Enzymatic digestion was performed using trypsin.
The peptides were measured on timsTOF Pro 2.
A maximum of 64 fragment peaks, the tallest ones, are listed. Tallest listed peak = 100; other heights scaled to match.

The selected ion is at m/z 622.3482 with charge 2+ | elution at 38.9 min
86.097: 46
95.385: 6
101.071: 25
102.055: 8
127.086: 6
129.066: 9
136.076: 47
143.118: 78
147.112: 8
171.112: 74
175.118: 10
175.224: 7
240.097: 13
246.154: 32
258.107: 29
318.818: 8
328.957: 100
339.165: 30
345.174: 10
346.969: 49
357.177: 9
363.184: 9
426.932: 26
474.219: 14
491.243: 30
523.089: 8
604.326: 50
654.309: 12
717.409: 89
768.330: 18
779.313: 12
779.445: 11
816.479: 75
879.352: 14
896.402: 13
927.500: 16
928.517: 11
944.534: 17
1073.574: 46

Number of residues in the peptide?
Its length is 11 residues.

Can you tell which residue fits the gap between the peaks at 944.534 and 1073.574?
The residue matching the gap of 129.040 is glutamate (E), residue mass 129.043.

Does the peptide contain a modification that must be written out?
No reportable modification.

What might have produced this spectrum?
AVEQVLIQESK - very strong, 99%

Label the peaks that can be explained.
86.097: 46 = immonium L/I
95.385: 6 = unknown
101.071: 25 = immonium Q
102.055: 8 = immonium E
127.086: 6 = unknown
129.066: 9 = unknown
136.076: 47 = unknown
143.118: 78 = a_2
147.112: 8 = y_1
171.112: 74 = b_2
175.118: 10 = unknown
175.224: 7 = unknown
240.097: 13 = internal EQ-H2O
246.154: 32 = unknown
258.107: 29 = internal EQ
318.818: 8 = unknown
328.957: 100 = unknown
339.165: 30 = internal VEQ-H2O
345.174: 10 = y_3-H2O
346.969: 49 = unknown
357.177: 9 = internal VEQ
363.184: 9 = y_3
426.932: 26 = unknown
474.219: 14 = y_4-NH3
491.243: 30 = y_4
523.089: 8 = unknown
604.326: 50 = y_5
654.309: 12 = unknown
717.409: 89 = y_6
768.330: 18 = unknown
779.313: 12 = unknown
779.445: 11 = unknown
816.479: 75 = y_7
879.352: 14 = unknown
896.402: 13 = unknown
927.500: 16 = y_8-NH3
928.517: 11 = unknown
944.534: 17 = y_8
1073.574: 46 = y_9